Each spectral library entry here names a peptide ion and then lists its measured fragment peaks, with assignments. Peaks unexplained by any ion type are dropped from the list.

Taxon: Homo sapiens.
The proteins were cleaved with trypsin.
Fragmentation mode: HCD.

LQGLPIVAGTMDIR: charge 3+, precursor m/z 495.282
pic 288.202 / 100 "y2"
pic 692.336 / 65 "y6"
pic 763.376 / 57 "y7"
pic 622.392 / 43 "b6"
pic 175.119 / 42 "y1"
pic 412.254 / 24 "b4"
pic 299.171 / 24 "b3"
pic 745.367 / 23 "y7-H2O"
pic 242.148 / 22 "b2"
pic 183.148 / 20 "int(LP-CO)"
pic 186.087 / 18 "int(QG)"
pic 211.143 / 16 "int(LP)"
pic 862.436 / 16 "y8"
pic 509.306 / 14 "b5"
pic 384.257 / 14 "a4"
pic 104.053 / 13 "M immonium"
pic 635.311 / 12 "y5"
pic 534.268 / 12 "y4"
pic 337.668 / 7 "y6-H2O 2+"
pic 268.165 / 7 "int(GLP)"
pic 143.118 / 7 "int(GL-CO)"
pic 310.212 / 7 "int(PIV)"
pic 403.232 / 6 "y3"
pic 721.463 / 5 "b7"
pic 171.112 / 5 "int(GL)"
pic 381.246 / 4 "int(GLPI)"
pic 159.076 / 4 "int(GT)"
How sure: very high